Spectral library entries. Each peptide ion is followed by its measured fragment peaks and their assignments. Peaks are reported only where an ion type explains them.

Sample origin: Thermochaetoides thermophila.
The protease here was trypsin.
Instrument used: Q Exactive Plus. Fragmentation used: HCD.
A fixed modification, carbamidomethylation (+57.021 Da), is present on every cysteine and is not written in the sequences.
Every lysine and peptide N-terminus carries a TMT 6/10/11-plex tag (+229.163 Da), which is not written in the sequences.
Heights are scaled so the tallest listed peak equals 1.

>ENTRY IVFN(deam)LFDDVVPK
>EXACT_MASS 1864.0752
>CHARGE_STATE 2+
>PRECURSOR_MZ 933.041
|| M/Z || abundance || assignment ||
|| 120.08 || 0.02 || immonium F ||
|| 230.17 || 0.26 || whole tag ||
|| 315.26 || 0.09 || a1 ||
|| 343.25 || 0.21 || b1 ||
|| 376.27 || 0.08 || y1 ||
|| 414.33 || 0.02 || a2 ||
|| 442.32 || 0.18 || b2 ||
|| 473.33 || 1.00 || y2 ||
|| 561.39 || 0.02 || a3 ||
|| 572.39 || 0.13 || y3 ||
|| 589.39 || 0.08 || b3 ||
|| 671.46 || 0.10 || y4 ||
|| 704.42 || 0.35 || b4 ||
|| 786.49 || 0.11 || y5 ||
|| 817.50 || 0.17 || b5 ||
|| 901.52 || 0.04 || y6 ||
|| 924.04 || 0.03 || precursor-H2O²⁺ ||
|| 936.57 || 0.02 || a6 ||
|| 964.57 || 0.08 || b6 ||
|| 1048.58 || 0.06 || y7 ||
|| 1079.60 || 0.11 || b7 ||
|| 1161.67 || 0.09 || y8 ||
|| 1194.62 || 0.34 || b8 ||
|| 1265.70 || 0.02 || a9 ||
|| 1276.70 || 0.03 || y9 ||
|| 1293.69 || 0.21 || b9 ||
|| 1364.76 || 0.02 || a10 ||
|| 1392.76 || 0.22 || b10 ||
|| 1423.76 || 0.05 || y10 ||
|| 1522.84 || 0.05 || y11 ||
$$$$
P(correct): 99%